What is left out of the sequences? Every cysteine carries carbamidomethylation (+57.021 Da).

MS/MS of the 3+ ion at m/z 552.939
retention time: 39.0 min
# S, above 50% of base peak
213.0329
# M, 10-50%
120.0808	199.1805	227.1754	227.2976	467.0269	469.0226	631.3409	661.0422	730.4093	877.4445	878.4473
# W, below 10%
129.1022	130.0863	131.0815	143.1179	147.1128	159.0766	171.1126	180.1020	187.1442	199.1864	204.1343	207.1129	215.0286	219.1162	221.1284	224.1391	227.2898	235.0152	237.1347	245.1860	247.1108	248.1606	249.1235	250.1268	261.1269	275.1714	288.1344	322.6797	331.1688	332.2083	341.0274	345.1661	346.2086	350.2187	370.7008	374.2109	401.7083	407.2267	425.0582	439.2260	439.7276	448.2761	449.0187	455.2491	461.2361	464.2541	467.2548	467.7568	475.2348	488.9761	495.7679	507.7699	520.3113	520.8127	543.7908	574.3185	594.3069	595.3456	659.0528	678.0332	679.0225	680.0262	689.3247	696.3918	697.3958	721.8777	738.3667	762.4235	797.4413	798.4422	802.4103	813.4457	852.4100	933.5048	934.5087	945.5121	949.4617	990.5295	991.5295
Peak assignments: 120.0808 is imm F, 129.1022 is y1-H2O, 130.0863 is y1-NH3, 147.1128 is y1, 204.1343 is y3²⁺, 224.1391 is b4²⁺, 237.1347 is b2, 332.2083 is b3-H2O, 350.2187 is b3, 475.2348 is y8²⁺, 594.3069 is b5, 738.3667 is y6, 852.4100 is y7, 949.4617 is y8
Interpretation: HVIPM[Oxidation]NPNTDDLFK (fairly high, 90%)
Mods: oxidation on M5
Calculated mass: 1655.7977 Da
Explained intensity: 9%
Bond coverage: 9 of 13
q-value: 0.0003
Precursor neutral mass: 1655.795 Da
Residues the ladder does not order: H1-V2, T9-D11, L12-F13
Probable second peptide in the scan: ASFTTFTVTK [z=2] - 159.0766 is b2, 248.1606 is y2, 448.2761 is y4, 595.3456 is y5, 696.3918 is y6, 797.4413 is y7

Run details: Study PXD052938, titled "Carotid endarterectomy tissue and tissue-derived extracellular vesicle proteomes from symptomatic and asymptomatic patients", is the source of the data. The sample material stems from Homo sapiens. Peptides were produced with trypsin as the protease. Setup: Orbitrap Exploris 480, HCD.